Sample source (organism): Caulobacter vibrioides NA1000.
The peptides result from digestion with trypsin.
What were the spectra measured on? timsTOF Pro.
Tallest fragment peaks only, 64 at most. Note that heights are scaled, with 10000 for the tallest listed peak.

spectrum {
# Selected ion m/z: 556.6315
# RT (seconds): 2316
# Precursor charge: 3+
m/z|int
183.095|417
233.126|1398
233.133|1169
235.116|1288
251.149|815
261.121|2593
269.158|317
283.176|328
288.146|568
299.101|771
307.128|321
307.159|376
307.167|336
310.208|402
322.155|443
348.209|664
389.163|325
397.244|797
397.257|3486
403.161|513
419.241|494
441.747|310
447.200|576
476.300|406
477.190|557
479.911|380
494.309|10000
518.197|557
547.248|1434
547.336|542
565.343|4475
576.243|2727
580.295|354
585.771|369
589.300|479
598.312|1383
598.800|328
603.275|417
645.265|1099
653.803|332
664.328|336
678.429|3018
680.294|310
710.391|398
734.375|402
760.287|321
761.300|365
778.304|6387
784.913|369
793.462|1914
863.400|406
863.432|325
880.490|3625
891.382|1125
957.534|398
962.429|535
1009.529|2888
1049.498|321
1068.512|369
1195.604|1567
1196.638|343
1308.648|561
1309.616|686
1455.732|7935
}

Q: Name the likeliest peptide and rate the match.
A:
  VLPYWESDIAPHLK (near certain)

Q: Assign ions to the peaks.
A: int(HL) = 251.15 | int(PY) = 261.12 | y5^2 = 283.18 | b3 = 310.21 | y3 = 397.26 | int(WES) = 403.16 | int(IAPH) = 419.24 | int(PYW) = 447.20 | y4-18 = 476.30 | y4 = 494.31 | y5 = 565.34 | int(PYWE) = 576.24 | y10-18^2 = 589.30 | y10^2 = 598.31 | y6 = 678.43 | int(PYWESD) = 778.30 | y13^2 = 784.91 | y7 = 793.46 | y8 = 880.49 | y9 = 1009.53 | y10 = 1195.60 | y12 = 1455.73

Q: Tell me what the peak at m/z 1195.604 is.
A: The annotation at m/z 1195.604 is y10, which stands for the last 10 residues (WESDIAPHLK), charge 1+.

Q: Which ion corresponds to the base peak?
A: The identity of the m/z 494.309 peak is y4: the last 4 residues (PHLK), charge 1+.